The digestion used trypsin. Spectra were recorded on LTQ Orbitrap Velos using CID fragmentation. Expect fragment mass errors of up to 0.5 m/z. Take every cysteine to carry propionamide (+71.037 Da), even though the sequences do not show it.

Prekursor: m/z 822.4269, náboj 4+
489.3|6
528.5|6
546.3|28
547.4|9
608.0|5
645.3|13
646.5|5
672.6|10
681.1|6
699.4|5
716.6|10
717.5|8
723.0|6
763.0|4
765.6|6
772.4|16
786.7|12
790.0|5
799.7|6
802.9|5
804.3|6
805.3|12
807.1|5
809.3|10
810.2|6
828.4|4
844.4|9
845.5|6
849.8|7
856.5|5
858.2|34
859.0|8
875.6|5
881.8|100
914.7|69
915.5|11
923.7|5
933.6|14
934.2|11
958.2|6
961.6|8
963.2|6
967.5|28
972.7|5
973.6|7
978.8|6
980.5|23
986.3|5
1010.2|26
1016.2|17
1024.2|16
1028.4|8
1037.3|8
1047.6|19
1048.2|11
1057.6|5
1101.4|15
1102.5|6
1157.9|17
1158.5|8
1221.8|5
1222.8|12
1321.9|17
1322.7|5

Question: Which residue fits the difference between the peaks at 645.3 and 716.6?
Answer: The interval measures 71.3 and matches alanine (A), residue mass 71.0.

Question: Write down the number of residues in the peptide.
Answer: 30 residues.

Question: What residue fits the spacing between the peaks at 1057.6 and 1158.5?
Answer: The separation is 100.9, consistent with threonine (T) at residue mass 101.0.

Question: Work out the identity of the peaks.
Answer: 489.3 y5, 546.3 y6, 645.3 y7, 716.6 y8, 844.4 y9, 973.6 y10, 608.0 y12^2, 672.6 y13^2, 765.6 y15^2, 858.2 y17^2, 914.7 y18^2, 961.6 y27^3, 1016.2 y28^3, 828.4 b6, 1057.6 b8, 1158.5 b9, 1037.3 b18^2, 1101.4 b19^2, 1157.9 b20^2, 1321.9 b23^2, 699.4 y8-NH3, 547.4 y6+i, 845.5 y9+i

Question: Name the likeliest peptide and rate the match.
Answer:
- LQYEFFTQTATQLADSVEKIEQAVGTGLAK, 0.99

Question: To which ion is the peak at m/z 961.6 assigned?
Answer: m/z 961.6 = y27^3; the last 27 residues (EFFTQTATQLADSVEKIEQAVGTGLAK), charge 3+.

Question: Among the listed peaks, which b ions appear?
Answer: b6, b8, b9, b18, b19, b20 and b23.

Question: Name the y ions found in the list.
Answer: y5, y6, y7, y8, y9, y10, y12, y13, y15, y17, y18, y27 and y28.